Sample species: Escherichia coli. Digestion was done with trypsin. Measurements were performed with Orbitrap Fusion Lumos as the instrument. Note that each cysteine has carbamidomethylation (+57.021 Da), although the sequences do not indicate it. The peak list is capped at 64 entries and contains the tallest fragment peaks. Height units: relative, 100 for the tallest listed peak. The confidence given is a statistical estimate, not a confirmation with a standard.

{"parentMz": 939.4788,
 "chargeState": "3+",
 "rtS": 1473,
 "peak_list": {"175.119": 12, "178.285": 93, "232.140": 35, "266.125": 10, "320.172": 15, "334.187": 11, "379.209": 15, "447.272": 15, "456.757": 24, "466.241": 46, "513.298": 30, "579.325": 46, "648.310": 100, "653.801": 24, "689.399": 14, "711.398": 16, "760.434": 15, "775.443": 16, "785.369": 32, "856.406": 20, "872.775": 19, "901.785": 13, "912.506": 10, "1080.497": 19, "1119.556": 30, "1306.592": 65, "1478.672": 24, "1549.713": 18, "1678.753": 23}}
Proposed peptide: LSHGALPVHLIEATAPESHAHPGFDGR
Probability correct: 99%
Modified residues: none
Calculated mass: 2815.4154 Da
Bonds covered: 17 of 26
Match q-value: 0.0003
Order not fixed by the main ion series: H3-A5, P7-V8, T14-A15, P16-E17, S18-H19, P22-D25
Assignments:
y6	648.310
y12	1306.592
b5	466.241
b6	579.325
y2	232.140
y7	785.369
b10^2	513.298
y21^2	1119.556
y12^2	653.801
y14	1478.672
b9^2	456.757
y16	1678.753
y8	856.406
y25^3	872.775
y10	1080.497
y15	1549.713
b14-H2O^2	711.398
b8	775.443
HGAL internal	379.209
b3-H2O	320.172
LPVH internal	447.272
PVHLIE internal	689.399
y26^3	901.785
y1	175.119
PVH internal	334.187
HGA internal	266.125
b9	912.506